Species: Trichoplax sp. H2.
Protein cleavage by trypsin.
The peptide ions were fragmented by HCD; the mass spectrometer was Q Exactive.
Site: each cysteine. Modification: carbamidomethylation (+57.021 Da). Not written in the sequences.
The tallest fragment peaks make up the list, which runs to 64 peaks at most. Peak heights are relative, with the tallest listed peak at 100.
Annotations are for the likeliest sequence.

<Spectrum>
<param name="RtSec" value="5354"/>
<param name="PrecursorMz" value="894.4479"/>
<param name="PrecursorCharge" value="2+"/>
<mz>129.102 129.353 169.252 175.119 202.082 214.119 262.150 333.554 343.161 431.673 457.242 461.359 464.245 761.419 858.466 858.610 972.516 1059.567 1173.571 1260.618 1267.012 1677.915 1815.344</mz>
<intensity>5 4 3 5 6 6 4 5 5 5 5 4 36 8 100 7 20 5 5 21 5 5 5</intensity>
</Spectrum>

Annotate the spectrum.
y1+ at 175.119, y2+ at 262.150, y4+ at 464.245, y7+ at 761.419, y8+ at 858.466, y9+ at 972.516, y11+ at 1173.571, y12+ at 1260.618, b5+ at 457.242, a2+ at 129.102, internal-NS at 202.082, internal-VN at 214.119

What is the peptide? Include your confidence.
GVVNSASNSNPPTVTTSR (prob. 99%)

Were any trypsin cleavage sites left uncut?
Zero missed sites.

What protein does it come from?
PDZ domain-containing protein (TRIADDRAFT_55445, B3RUX2, Trichoplax adhaerens), residues 297 to 314.